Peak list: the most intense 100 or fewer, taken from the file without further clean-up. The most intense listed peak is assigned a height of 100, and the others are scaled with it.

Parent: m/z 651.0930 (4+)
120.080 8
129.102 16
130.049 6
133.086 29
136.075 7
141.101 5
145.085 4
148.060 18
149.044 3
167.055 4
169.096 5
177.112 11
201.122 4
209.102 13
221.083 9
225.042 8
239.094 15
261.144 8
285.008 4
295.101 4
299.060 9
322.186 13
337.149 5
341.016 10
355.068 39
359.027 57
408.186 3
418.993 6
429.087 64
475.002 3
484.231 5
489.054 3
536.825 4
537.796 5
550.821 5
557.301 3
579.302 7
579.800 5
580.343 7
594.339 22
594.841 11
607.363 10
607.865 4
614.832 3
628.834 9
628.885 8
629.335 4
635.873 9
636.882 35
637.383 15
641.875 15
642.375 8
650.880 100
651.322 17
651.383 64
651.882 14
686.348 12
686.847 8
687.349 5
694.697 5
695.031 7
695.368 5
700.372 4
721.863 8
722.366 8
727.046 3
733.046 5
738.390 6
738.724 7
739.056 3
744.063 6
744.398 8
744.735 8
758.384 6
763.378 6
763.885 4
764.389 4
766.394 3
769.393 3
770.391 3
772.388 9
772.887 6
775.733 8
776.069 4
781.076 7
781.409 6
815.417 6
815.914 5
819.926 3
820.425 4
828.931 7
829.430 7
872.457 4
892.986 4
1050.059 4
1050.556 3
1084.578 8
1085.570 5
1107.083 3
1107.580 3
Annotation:
148.060  y1
261.144  y2
169.096  b2
579.302  b10 2+
628.834  b11 2+
686.348  b12 2+
721.863  b13 2+
772.388  b14 2+
828.931  b15 2+
892.986  b16 2+
1050.059  b19 2+
700.372  b19 3+
1107.083  b20 2+
738.390  b20 3+
781.076  b21 3+
130.049  y1-H2O
763.378  b14-H2O 2+
819.926  b15-H2O 2+
820.425  b15-NH3 2+
141.101  a2
136.075  imm. Y
579.800  b10 2+ isotope
629.335  b11 2+ isotope
686.847  b12 2+ isotope
687.349  b12 2+ 2nd isotope
722.366  b13 2+ isotope
738.724  b20 3+ isotope
739.056  b20 3+ 2nd isotope
763.885  b14-H2O 2+ isotope
764.389  b14-H2O 2+ 2nd isotope
772.887  b14 2+ isotope
781.409  b21 3+ isotope
829.430  b15 2+ isotope
1050.556  b19 2+ isotope
1107.580  b20 2+ isotope
Candidate: APSLRPKDYEVDATLKSLNNQIE
Certainty: confident
Mods: none | Error: -0.7 ppm | Explained intensity: 21% | Backbone bonds with an ion: 12 of 22 | Source protein: Collagen alpha-2(I) chain (COL1A2, P08123) | Protein positions: 1125-1147 | Measured neutral mass: 2600.343 Da | Stretches of unproven order: A1-P2, S3-E10, S17-N19

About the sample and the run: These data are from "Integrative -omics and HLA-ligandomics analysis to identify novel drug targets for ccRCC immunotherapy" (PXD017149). The sample originates from Homo sapiens. Conditions of this sample: material: tumor tissue; clinical group: clear cell renal cell carcinoma; extract: HLA class II peptides (Tü39 and L243 immunoprecipitation). The peptides were measured without protease digestion. These are HCD spectra acquired on LTQ Orbitrap.